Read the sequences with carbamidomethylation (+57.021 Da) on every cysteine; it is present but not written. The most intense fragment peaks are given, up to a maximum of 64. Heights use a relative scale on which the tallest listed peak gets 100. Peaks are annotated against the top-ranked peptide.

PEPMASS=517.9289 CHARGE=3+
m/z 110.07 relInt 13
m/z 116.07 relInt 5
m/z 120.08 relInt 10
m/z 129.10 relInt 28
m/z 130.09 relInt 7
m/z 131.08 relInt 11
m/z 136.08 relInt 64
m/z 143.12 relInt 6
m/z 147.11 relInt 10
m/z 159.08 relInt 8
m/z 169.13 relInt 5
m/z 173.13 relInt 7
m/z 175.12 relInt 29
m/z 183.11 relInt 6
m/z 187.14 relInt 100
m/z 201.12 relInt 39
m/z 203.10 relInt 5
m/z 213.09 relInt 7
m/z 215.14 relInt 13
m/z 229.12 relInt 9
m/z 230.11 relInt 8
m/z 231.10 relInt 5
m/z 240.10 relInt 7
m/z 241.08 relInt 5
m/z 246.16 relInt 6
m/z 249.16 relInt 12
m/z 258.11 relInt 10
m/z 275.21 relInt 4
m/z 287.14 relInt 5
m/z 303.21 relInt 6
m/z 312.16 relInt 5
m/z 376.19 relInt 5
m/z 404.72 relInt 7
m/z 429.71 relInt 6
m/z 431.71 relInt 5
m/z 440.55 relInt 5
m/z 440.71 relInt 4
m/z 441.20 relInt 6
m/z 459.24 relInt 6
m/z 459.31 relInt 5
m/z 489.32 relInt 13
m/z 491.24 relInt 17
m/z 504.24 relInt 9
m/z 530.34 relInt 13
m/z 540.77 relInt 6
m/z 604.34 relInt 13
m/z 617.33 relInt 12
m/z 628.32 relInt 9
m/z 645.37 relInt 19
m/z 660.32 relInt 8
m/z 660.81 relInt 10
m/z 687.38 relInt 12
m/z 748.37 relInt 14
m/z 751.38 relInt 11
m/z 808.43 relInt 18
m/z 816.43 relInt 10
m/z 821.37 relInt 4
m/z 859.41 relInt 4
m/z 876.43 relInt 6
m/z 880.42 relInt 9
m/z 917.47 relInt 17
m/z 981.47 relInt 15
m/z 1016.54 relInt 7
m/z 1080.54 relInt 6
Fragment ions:
175.12 y1
303.21 y2
489.32 y4
604.34 y5
751.38 y6
376.19 y6^2+
880.42 y7
440.71 y7^2+
981.47 y8
491.24 y8^2+
1080.54 y9
540.77 y9^2+
215.14 b2
687.38 y6-CH4SO
816.43 y7-CH4SO
431.71 y7-H2O^2+
917.47 y8-CH4SO
459.24 y8-CH4SO^2+
1016.54 y9-CH4SO
660.32 y11-H2O^2+
660.81 y11-NH3^2+
187.14 a2
Leading candidate: TLQEVTEM(+15.99)DSVKR
Assignment confidence: secure, 99%
Other contenders: none
Elemental formula: C63H110N18O25S; Monoisotopic mass: 1550.7610 Da; Error: +2.5 ppm; Intensity explained: 42%; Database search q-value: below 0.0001; Measured neutral mass: 1550.765 Da; Stretches of unproven order: T1-L2, Q3-E4, S10-V11

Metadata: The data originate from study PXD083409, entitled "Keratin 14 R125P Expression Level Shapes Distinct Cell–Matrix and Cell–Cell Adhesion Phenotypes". Sample source (organism): Homo sapiens. Conditions of this sample: material: integrin adhesion complexes from keratinocytes; time: 72 h culture; extract: DTBP-crosslinked integrin adhesion complex isolation, in-gel trypsin digestion. The protease here was trypsin. The peptides were measured on Q Exactive HF.